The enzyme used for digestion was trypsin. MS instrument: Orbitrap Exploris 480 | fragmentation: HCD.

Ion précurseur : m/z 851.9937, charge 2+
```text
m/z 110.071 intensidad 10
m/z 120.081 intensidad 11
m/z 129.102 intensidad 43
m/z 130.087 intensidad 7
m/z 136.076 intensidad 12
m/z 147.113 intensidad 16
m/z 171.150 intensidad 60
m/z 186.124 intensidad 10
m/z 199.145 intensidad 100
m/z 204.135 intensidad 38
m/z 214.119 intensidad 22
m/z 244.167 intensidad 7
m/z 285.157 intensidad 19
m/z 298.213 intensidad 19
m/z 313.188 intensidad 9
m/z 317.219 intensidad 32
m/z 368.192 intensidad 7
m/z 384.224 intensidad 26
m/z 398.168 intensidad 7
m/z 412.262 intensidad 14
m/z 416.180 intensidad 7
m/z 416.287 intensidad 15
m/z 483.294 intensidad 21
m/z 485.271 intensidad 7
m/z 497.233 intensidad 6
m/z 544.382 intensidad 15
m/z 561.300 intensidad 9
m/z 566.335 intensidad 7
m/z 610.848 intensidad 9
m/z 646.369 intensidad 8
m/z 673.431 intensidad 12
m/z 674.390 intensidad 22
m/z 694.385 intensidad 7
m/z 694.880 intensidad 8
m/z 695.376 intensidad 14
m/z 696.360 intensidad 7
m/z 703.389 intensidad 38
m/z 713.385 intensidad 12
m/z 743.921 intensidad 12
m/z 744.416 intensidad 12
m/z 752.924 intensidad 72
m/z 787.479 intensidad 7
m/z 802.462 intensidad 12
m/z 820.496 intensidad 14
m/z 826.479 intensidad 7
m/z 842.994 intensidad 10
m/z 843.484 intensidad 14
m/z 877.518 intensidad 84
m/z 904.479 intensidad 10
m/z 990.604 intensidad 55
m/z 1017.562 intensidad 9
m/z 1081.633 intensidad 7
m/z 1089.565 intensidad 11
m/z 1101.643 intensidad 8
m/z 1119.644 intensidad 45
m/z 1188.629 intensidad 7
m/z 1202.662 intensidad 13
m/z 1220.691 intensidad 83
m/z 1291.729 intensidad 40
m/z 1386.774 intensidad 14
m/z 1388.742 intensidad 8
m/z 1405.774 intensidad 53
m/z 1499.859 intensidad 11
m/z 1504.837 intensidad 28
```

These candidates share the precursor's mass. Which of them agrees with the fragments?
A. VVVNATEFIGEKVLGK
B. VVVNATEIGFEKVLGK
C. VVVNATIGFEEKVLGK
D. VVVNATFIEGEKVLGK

Candidate B.

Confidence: very strong, 99%
Annotated peaks:
120.081 immonium F
129.102 y1-H2O
130.087 y1-NH3
147.113 y1
171.150 a2
186.124 y2-H2O
199.145 b2
204.135 y2
214.119 int VN
285.157 int VNA
298.213 b3
313.188 int VVN
317.219 y3
384.224 int VVNA
412.262 b4
416.180 int NATE
416.287 y4
483.294 b5
544.382 y5
566.335 b6-H2O
610.848 y11 2+
646.369 y12 2+
673.431 y6
694.385 y13-H2O 2+
694.880 y13-NH3 2+
695.376 b7-H2O
696.360 b7-NH3
703.389 y13 2+
713.385 b7
743.921 y14-H2O 2+
744.416 y14-NH3 2+
752.924 y14 2+
802.462 y15 2+
820.496 y7
842.994 p-H2O 2+
843.484 p-NH3 2+
877.518 y8
990.604 y9
1101.643 y10-H2O
1119.644 y10
1220.691 y11
1291.729 y12
1386.774 b13
1388.742 y13-NH3
1405.774 y13
1499.859 b14
1504.837 y14